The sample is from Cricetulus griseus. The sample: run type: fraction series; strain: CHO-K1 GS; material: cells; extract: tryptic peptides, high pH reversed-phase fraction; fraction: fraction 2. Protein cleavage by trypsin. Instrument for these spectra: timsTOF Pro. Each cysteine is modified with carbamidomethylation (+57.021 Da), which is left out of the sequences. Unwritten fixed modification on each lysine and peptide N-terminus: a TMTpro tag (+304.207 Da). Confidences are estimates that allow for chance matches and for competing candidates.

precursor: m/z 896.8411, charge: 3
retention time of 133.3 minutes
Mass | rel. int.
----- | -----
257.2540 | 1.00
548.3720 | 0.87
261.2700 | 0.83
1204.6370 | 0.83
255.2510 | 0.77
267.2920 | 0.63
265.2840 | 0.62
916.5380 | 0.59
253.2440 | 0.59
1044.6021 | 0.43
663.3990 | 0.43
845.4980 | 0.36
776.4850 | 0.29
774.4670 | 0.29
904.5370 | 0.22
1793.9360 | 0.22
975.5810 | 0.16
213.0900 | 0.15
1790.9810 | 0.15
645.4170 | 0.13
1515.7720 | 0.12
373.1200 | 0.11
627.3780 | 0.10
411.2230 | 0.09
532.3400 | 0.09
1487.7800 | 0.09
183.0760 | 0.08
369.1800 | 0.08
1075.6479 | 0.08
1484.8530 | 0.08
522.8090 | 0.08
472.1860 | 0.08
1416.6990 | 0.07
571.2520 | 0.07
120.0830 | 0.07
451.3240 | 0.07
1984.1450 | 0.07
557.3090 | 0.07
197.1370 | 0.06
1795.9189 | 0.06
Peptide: VQIEAAQCPDVVVAQIDPK (confidence 0.90)
Modifications: only the fixed ones; Molecular formula: C106[13C]14H200N26[15N]4O36S; Calculated monoisotopic mass: 2687.4813 Da; Matched intensity: 48%; Cleavages seen: 15 of 18; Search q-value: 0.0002; Protein's organism: Cricetulus griseus; Residues whose order the peaks leave open: V1-Q2, P9-D10
Fragment annotation:
- y(1) +K, 451.32
- y(2) +P, 548.37
- y(3) +D, 663.40
- y(4) +I, 776.49
- y(5) +Q, 904.54
- y(6) +A, 975.58
- y(11), 1484.85
- b(2) +VQ, 532.34
- b(3) +I, 645.42
- b(4) +E, 774.47
- b(5) +A, 845.50
- b(6) +A, 916.54
- b(7) +Q, 1044.60
- b(8) +C, 1204.64
- b(10) +PD, 1416.70
- b(11) +V, 1515.77
- a(11), 1487.78
- internal CPD, 373.12
- internal PDVV, 411.22
- internal CPDV, 472.19